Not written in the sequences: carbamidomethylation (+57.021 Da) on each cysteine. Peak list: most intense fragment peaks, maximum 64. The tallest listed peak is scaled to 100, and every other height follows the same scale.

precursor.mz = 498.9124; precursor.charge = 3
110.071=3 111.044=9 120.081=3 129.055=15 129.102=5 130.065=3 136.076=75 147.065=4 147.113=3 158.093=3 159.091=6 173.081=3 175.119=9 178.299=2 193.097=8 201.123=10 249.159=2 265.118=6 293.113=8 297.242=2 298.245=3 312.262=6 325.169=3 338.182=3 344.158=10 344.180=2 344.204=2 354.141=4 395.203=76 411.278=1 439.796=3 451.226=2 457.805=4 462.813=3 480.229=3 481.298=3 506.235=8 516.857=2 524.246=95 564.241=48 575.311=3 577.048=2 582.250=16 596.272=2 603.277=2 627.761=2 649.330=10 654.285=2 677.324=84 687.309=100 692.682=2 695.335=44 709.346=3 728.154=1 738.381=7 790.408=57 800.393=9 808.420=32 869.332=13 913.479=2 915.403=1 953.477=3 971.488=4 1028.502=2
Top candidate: EVTHDLLYEGYR (prob. 0.99)
Monoisotopic mass: 1493.7151 Da | Precursor error: +0.2 ppm | Intensity explained: 83% | Bond coverage: 8 of 11 | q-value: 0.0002 | Protein: Septin-1 (SEPTIN1, Q8WYJ6) | Taxon: Homo sapiens | Residues the ladder does not order: E1-H4
Assigned peaks: 687.309 is y5; 524.246 is y4; 677.324 is b6-H2O; 395.203 is y3; 136.076 is immonium Y; 790.408 is b7-H2O; 564.241 is b5-H2O; 695.335 is b6; 808.420 is b7; 582.250 is b5; 201.123 is a2; 344.158 is y5²⁺; 800.393 is y6; 175.119 is y1; 293.113 is internal-YE; 506.235 is y4-H2O; 265.118 is internal-YE-CO; 971.488 is b8; 354.141 is internal-THD; 158.093 is y1-NH3; 338.182 is y2; 953.477 is b8-H2O; 110.071 is immonium H; 913.479 is y7; 1028.502 is y8

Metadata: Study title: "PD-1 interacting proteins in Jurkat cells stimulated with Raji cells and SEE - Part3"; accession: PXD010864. Sample from Homo sapiens. Sample conditions: strain: Jurkat T cells with Raji B cells; material: cell lysate; extract: Strep-Tactin affinity purification of PD-1 complexes. The protease used was trypsin. Instrument = Orbitrap Fusion Lumos. Where isotope peaks gave a fragment's charge, it was converted to its singly charged m/z.